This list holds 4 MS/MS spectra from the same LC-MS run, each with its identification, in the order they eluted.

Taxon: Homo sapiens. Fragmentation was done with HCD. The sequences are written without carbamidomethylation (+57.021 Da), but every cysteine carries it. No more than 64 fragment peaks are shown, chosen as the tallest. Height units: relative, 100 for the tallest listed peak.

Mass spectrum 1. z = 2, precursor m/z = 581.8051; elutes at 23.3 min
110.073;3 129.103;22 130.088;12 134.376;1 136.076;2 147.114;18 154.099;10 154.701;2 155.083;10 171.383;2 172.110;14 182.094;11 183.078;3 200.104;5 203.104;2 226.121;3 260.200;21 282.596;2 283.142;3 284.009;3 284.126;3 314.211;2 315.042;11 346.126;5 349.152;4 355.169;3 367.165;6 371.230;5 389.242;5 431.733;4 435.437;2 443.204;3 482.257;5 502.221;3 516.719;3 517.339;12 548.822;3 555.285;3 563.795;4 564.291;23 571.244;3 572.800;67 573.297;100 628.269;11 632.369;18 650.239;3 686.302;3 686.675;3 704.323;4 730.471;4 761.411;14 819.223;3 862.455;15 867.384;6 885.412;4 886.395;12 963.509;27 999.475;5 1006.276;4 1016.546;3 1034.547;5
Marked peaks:
m/z 129.103: y1-18
m/z 130.088: y1-17
m/z 147.114: y1
m/z 172.110: a2
m/z 182.094: b2-18
m/z 183.078: b2-17
m/z 200.104: b2
m/z 203.104: int. TT
m/z 260.200: y2
m/z 283.142: b3-18
m/z 284.126: b3-17
m/z 346.126: int. TEN(+0.98)
m/z 371.230: y3-18
m/z 389.242: y3
m/z 431.733: y7^2
m/z 443.204: b8-18^2
m/z 482.257: y8^2
m/z 502.221: int. EN(+0.98)KE
m/z 517.339: y4
m/z 572.800: p-18^2
m/z 573.297: p-17^2
m/z 628.269: b6-18
m/z 632.369: y5
m/z 761.411: y6
m/z 862.455: y7
m/z 886.395: b8-17
m/z 963.509: y8
m/z 999.475: b9-17
m/z 1034.547: y9
Matches:
* QATTEN(+0.98)KELK [0.99]

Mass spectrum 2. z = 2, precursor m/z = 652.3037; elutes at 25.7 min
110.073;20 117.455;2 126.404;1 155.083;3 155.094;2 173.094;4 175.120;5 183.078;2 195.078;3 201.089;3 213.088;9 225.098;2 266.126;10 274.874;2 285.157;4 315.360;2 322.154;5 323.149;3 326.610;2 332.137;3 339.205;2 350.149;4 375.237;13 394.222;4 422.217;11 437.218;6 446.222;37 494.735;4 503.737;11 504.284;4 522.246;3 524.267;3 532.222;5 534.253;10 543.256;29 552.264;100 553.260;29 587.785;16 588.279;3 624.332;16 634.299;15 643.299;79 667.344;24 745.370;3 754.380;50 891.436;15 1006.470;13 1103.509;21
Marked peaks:
m/z 110.073: immonium H
m/z 173.094: a2
m/z 175.120: y1
m/z 183.078: b2-18
m/z 201.089: b2
m/z 213.088: int. PD
m/z 225.098: int. HS
m/z 350.149: int. PDH
m/z 375.237: y3
m/z 437.218: y7-18^2
m/z 446.222: y7^2
m/z 494.735: y8-18^2
m/z 503.737: y8^2
m/z 504.284: y4
m/z 532.222: b5-18
m/z 543.256: y9-18^2
m/z 552.264: y9^2
m/z 587.785: y10^2
m/z 643.299: p-18^2
m/z 667.344: y5
m/z 754.380: y6
m/z 891.436: y7
m/z 1006.470: y8
m/z 1103.509: y9
Matches:
* EAPDHSYESLR [0.99]

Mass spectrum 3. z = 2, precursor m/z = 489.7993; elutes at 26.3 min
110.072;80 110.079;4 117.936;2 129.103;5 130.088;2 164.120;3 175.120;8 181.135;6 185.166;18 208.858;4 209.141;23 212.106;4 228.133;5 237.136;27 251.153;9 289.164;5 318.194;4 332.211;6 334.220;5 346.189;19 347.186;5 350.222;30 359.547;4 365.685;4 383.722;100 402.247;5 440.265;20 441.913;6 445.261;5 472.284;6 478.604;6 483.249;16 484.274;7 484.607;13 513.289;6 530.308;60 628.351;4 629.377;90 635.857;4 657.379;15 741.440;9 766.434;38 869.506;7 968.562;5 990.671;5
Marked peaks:
m/z 110.072: immonium H
m/z 175.120: y1
m/z 185.166: a2
m/z 209.141: int. HV-28
m/z 237.136: int. HV
m/z 251.153: int. LH
m/z 289.164: y2
m/z 332.211: b3-18
m/z 350.222: b3
m/z 383.722: y6^2
m/z 402.247: y3
m/z 440.265: y7^2
m/z 530.308: y4
m/z 629.377: y5
m/z 766.434: y6
Matches:
* VLHVQLNR [0.99]

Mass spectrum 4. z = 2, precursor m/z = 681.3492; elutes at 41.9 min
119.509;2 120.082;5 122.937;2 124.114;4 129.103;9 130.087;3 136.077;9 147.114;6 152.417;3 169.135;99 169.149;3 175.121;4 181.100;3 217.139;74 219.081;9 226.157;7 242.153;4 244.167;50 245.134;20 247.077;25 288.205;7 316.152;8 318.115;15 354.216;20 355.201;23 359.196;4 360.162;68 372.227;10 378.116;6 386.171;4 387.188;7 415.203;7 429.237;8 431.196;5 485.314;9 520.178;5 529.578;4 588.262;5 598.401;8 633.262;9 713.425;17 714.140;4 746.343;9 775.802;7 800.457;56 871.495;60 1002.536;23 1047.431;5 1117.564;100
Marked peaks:
m/z 129.103: y1-18
m/z 130.087: y1-17
m/z 147.114: y1
m/z 217.139: a2
m/z 219.081: int. MD-28
m/z 226.157: y2-18
m/z 242.153: int. LQ
m/z 244.167: y2
m/z 245.134: b2
m/z 247.077: int. MD
m/z 316.152: int. SDI
m/z 318.115: int. DMA
m/z 354.216: y3-18
m/z 355.201: y3-17
m/z 360.162: b3
m/z 372.227: y3
m/z 378.116: int. MDM
m/z 387.188: int. ASDI
m/z 429.237: int. SDIL
m/z 485.314: y4
m/z 598.401: y5
m/z 713.425: y6
m/z 800.457: y7
m/z 871.495: y8
m/z 1002.536: y9
m/z 1117.564: y10
Matches:
* LMDMASDILQPK [0.99]